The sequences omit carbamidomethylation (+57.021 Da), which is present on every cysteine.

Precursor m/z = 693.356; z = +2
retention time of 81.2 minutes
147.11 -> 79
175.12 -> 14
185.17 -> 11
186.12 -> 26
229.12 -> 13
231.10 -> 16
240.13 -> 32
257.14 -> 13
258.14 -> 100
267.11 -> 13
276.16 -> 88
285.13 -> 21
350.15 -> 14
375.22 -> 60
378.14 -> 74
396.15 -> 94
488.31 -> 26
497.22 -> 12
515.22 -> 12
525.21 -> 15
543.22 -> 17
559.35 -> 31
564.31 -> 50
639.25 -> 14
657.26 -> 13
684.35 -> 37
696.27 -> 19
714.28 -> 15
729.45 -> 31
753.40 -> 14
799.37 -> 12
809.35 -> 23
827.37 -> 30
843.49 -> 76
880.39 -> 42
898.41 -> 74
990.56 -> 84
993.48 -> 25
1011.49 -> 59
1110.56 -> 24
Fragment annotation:
  258.14 y(2)-H2O
  396.15 b(3)
  276.16 y(2)
  990.56 y(9)
  147.11 y(1)
  843.49 y(8)
  378.14 b(3)-H2O
  898.41 b(8)
  375.22 y(3)
  1011.49 b(9)
  564.31 y(10)^2
  880.39 b(8)-H2O
  684.35 precursor-H2O^2
  559.35 y(5)
  729.45 y(7)
  827.37 b(7)
  488.31 y(4)
  993.48 b(9)-H2O
  1110.56 b(10)
  809.35 b(7)-H2O
  696.27 b(6)-H2O
  543.22 b(4)
  231.10 a(2)
  525.21 b(4)-H2O
  714.28 b(6)
  639.25 b(5)-H2O
  657.26 b(5)
  229.12 VE internal
  267.11 EH internal
  799.37 a(7)
  515.22 a(4)
Peptide: EEHFNGIALVEK (confidence 0.99)
Modified residues: none
Formula: C62H96N16O20
Monoisotopic mass: 1384.6987 Da
Matched intensity: 89%
Bonds covered: 10 of 11

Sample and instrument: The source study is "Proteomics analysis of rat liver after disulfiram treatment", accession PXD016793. Organism: Rattus norvegicus. The sample: strain: Sprague-Dawley; material: liver; treatment: disulfiram; dose: 100 mg/kg body weight; medium: standard diet; time: 12 weeks. Cleavage enzyme: trypsin. Fragmentation was carried out by HCD, with Q Exactive as the instrument.